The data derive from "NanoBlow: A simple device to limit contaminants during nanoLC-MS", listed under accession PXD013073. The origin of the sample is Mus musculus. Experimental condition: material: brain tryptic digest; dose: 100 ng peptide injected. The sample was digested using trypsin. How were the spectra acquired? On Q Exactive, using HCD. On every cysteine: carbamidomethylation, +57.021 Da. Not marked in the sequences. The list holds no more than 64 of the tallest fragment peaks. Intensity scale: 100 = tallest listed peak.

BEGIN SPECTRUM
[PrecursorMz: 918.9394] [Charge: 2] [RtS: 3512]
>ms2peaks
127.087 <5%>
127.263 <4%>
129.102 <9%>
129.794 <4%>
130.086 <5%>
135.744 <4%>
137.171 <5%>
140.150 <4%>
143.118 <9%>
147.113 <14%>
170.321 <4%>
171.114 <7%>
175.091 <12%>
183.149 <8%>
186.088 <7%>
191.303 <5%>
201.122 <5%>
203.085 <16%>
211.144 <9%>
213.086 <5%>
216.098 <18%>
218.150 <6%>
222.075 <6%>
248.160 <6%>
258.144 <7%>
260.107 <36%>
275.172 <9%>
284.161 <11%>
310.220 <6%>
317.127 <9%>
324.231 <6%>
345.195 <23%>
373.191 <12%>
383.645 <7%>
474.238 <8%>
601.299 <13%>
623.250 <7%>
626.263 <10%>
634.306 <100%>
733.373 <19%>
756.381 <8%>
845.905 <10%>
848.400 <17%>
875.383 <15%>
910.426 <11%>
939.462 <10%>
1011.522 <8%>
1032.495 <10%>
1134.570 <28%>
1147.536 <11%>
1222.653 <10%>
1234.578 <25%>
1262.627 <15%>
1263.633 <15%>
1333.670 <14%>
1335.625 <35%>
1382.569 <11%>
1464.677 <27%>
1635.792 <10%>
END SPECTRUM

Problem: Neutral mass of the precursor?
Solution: It is 1835.864 Da, since (m/z − 1.00728) × 2 gives that value.

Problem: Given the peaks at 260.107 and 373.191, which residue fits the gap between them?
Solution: Between the peaks lies a gap of 113.084, matching leucine or isoleucine (L/I), for which the residue mass is 113.084.

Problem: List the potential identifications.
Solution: {"AMGIETSDIADVPSDTSK": "near certain"}

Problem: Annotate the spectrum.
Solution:
* 129.102 = y1-H2O
* 130.086 = y1-NH3
* 143.118 = int(GI-CO)
* 147.113 = y1
* 171.114 = int(GI)
* 175.091 = a2
* 203.085 = b2
* 260.107 = b3
* 284.161 = int(VPS)
* 345.195 = a4
* 373.191 = b4
* 634.306 = y6
* 733.373 = y7
* 848.400 = y8
* 910.426 = precursor-NH3 2+
* 1234.578 = y12
* 1335.625 = y13
* 1464.677 = y14

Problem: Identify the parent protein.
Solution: 1-phosphatidylinositol 4,5-bisphosphate phosphodiesterase (Plcb4, Q91UZ1), residues 854 to 871.